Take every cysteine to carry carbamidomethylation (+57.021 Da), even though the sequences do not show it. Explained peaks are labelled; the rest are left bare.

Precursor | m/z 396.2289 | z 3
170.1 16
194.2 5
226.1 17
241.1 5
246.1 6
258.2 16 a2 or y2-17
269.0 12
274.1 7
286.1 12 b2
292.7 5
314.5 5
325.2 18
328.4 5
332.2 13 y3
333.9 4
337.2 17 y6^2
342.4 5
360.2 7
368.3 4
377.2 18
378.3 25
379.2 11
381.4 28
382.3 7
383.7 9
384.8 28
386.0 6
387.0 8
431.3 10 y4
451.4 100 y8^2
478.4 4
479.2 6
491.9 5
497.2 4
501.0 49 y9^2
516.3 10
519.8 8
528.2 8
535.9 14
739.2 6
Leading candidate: WVVENQVGKK (prob. 0.99)
Formula: C54H87N15O15
Monoisotopic mass: 1185.6506 Da
Backbone bonds with an ion: 5 of 9
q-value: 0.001
Neutral mass: 1185.665 Da
Stretches of unproven order: V3-E4, N5-Q6, G8-K10

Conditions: Species sampled: Oryza sativa. The proteins had been digested by trypsin. Tandem mass spectra were obtained on LTQ Orbitrap. Fragments were measured at unit resolution, so match them within 0.5 m/z.